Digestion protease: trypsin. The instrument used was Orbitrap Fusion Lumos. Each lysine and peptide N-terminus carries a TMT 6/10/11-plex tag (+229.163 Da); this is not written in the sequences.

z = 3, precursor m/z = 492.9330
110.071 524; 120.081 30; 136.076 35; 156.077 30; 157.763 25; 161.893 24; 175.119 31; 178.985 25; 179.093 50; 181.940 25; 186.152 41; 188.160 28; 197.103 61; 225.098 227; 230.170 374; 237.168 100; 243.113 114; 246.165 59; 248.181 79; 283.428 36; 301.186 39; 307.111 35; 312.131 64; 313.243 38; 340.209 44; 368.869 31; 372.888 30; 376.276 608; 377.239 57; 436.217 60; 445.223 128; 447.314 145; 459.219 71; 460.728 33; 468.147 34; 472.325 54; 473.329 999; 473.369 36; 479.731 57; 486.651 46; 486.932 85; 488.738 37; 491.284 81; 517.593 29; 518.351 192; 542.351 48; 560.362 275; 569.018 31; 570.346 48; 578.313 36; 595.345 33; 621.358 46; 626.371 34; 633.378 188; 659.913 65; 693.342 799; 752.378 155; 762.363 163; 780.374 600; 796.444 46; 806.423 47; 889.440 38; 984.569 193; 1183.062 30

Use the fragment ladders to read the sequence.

The precursor has m/z 492.9330 and charge 3+, which gives a neutral mass of 1475.777 Da.

y series | from C-terminus | start H2O + H+ (19.018):
y1 376.276: +357.258 = K(+229.16)
y2 473.329: +97.053 = P
y3 560.362: +87.033 = S
From the end of the y ladder to the whole peptide (MH+): 916.42 = a gap, left open

The b ladder begins at 1.007 (a proton) and is read from the N-terminus:
b1 377.239: +376.232 = F with the terminal +229.16
b2 491.284: +114.045 = N
b3 578.313: +87.029 = S
b4 693.342: +115.029 = D
b5 780.374: +87.032 = S

b 780.374 plus y 560.362 differs from the neutral mass plus two protons by 137.06 = H

The matched sequence, FNSDSHSPK, has a theoretical mass of 1475.777 Da.

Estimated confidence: 0.99
Fragment ions:
ion	m/z
y2	473.329
b4	693.342
y1	376.276
b5	780.374
imm. H	110.071
tag ion	230.170
y3	560.362
SH internal	225.098
b5-18	762.363
a5	752.378
y2(2+)	237.168
precursor-18(3+)	486.932
b2	491.284
b6(2+)	459.219
SHS internal	312.131
SH-28 internal	197.103
b1	377.239
y3-18	542.351
y4-18(2+)	340.209
b3	578.313
imm. F	120.081